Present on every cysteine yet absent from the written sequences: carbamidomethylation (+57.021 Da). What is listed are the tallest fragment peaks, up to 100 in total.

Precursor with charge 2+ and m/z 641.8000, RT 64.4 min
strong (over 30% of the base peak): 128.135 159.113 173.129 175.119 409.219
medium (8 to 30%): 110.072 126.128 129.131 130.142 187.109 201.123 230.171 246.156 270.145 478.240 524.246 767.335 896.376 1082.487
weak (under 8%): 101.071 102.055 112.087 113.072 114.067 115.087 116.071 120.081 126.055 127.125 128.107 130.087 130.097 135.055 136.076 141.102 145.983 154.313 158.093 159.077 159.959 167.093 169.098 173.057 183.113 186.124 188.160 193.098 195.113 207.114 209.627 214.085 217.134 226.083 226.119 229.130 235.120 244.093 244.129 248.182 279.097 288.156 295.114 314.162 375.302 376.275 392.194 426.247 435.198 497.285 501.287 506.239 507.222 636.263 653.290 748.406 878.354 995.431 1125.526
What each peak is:
175.12  y1 +R
246.16  y2 +A
409.22  y3 +Y
524.25  y4 +N(+0.98)
653.29  y5 +E
767.34  y6 +N
896.38  y7 +E
201.12  b2 +SL
288.16  b3 +S
158.09  y1-17
229.13  y2-17
392.19  y3-17
506.24  y4-18
507.22  y4-17
636.26  y5-17
183.11  b2-18
270.15  b3-18
173.13  a2
159.11  int SV-28
169.10  int SV-18
187.11  int SV
226.08  int EN-18
244.09  int EN
279.10  int N(+0.98)Y
102.06  imm. E
112.09  imm. R-17
136.08  imm. Y
Interpretation: SLSVENEN(+0.98)YAR
Assignment confidence: 99%
Chemical formula: C53H83N15O22
Error: +1.4 ppm

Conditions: Organism(s): Homo sapiens. Conditions of this sample: material: induced sputum supernatant. Fragmentation was done with HCD.